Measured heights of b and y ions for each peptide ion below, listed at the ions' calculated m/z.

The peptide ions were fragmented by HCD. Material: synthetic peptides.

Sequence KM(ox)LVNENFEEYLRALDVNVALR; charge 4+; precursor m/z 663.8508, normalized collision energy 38
175.119 / 100 "y(1)+"
195.114 / 7 "b(3)++"
276.138 / 12 "b(2)+"
288.203 / 22 "y(2)+"
359.240 / 76 "y(3)+"
389.222 / 20 "b(3)+"
458.309 / 37 "y(4)+"
488.290 / 24 "b(4)+"
496.747 / 6 "b(8)++"
563.838 / 7 "y(10)++"
572.352 / 52 "y(5)+"
602.333 / 26 "b(5)+"
603.328 / 13 "y(15)+++"
620.380 / 15 "y(11)++"
671.420 / 56 "y(6)+"
701.912 / 63 "y(12)++"
731.376 / 25 "b(6)+"
766.433 / 100 "y(13)++"
786.447 / 23 "y(7)+"
830.954 / 85 "y(14)++"
845.419 / 33 "b(7)+"
899.531 / 10 "y(8)+"
904.489 / 25 "y(15)++"
961.510 / 9 "y(16)++"
970.568 / 18 "y(9)+"
991.488 / 9 "b(16)++"
992.487 / 8 "b(8)+"

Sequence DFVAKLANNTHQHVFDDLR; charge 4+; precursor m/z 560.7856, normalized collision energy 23
263.103 / 25 "b(2)+"
288.203 / 7 "y(2)+"
362.171 / 7 "b(3)+"
518.257 / 7 "y(4)+"
525.939 / 11 "b(14)+++"
583.789 / 7 "y(9)++"
603.311 / 14 "y(15)+++"
626.990 / 46 "y(16)+++"
651.646 / 4 "b(17)+++"
660.013 / 100 "y(17)+++"
665.325 / 18 "y(5)+"
738.871 / 14 "b(13)++"
840.416 / 4 "y(14)++"

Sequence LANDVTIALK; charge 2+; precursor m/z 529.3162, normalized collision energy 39
147.113 / 66 "y(1)+"
185.128 / 83 "b(2)+"
260.197 / 50 "y(2)+"
299.171 / 8 "b(3)+"
331.234 / 100 "y(3)+"
414.198 / 15 "b(4)+"
444.318 / 46 "y(4)+"
545.366 / 83 "y(5)+"
614.314 / 20 "b(6)+"
644.434 / 38 "y(6)+"
759.461 / 32 "y(7)+"
798.436 / 2 "b(8)+"
873.504 / 46 "y(8)+"
944.541 / 36 "y(9)+"

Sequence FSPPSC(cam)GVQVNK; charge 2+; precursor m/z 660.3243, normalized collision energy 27
235.108 / 2 "b(2)+"
261.156 / 2 "y(2)+"
494.748 / 3 "y(9)++"
543.274 / 100 "y(10)++"
586.790 / 2 "y(11)++"
988.488 / 5 "y(9)+"
1085.541 / 3 "y(10)+"

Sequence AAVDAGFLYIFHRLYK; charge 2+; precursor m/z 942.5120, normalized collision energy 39
143.081 / 66 "b(2)+"
147.113 / 39 "y(1)+"
242.150 / 46 "b(3)+"
357.177 / 50 "b(4)+"
579.361 / 44 "y(4)+"
632.304 / 21 "b(7)+"
716.420 / 57 "y(5)+"
863.489 / 100 "y(6)+"
976.573 / 67 "y(7)+"
1139.636 / 96 "y(8)+"
1252.720 / 73 "y(9)+"
1399.788 / 37 "y(10)+"
1456.810 / 49 "y(11)+"
1527.847 / 25 "y(12)+"